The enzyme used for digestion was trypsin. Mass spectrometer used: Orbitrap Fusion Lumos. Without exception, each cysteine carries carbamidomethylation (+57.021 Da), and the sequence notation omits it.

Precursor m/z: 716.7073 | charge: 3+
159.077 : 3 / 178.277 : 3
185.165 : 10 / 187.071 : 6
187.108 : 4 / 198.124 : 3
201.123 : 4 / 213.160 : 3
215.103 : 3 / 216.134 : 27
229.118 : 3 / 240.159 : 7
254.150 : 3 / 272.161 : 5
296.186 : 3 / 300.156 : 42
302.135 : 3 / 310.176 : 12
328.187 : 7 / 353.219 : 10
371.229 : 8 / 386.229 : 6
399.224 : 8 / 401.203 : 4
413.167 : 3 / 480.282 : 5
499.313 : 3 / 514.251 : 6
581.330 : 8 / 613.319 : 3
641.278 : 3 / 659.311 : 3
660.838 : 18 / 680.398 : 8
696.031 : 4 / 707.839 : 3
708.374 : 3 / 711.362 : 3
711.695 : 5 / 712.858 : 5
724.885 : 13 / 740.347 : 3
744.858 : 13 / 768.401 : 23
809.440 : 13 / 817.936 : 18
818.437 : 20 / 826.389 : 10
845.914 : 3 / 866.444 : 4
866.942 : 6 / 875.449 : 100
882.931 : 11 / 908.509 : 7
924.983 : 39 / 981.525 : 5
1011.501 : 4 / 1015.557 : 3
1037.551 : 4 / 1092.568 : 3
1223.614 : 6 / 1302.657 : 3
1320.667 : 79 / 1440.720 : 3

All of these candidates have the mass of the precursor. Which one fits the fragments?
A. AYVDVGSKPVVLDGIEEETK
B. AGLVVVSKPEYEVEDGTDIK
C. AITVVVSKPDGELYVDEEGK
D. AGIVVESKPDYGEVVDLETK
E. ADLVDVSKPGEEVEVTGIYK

Option E.

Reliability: 99%
Fragment annotation: 159.08 [a2]; 185.17 [int(LV-CO)]; 187.07 [b2]; 187.11 [int(VS)]; 198.12 [int(SK-H2O)]; 201.12 [int(VT)]; 213.16 [int(LV)]; 215.10 [int(VD)]; 216.13 [int(SK)]; 229.12 [int(DL)]; 272.16 [a3]; 300.16 [b3]; 302.14 [int(DVS)]; 310.18 [y2]; 328.19 [int(DLV)]; 371.23 [a4]; 399.22 [b4]; 401.20 [int(VDVS)]; 413.17 [int(PGEE)]; 480.28 [y4]; 514.25 [b5]; 581.33 [y5]; 613.32 [b6]; 641.28 [int(PGEEVE)]; 660.84 [y12^2+]; 680.40 [y6]; 724.89 [y13^2+]; 768.40 [y14^2+]; 809.44 [y7]; 817.94 [y15^2+]; 818.44 [y15^2+ isotope]; 866.44 [y16-H2O^2+]; 866.94 [y16-NH3^2+]; 875.45 [y16^2+]; 908.51 [y8]; 924.98 [y17^2+]; 981.53 [y18^2+]; 1037.55 [y9]; 1223.61 [y11]; 1302.66 [y12-H2O]; 1320.67 [y12]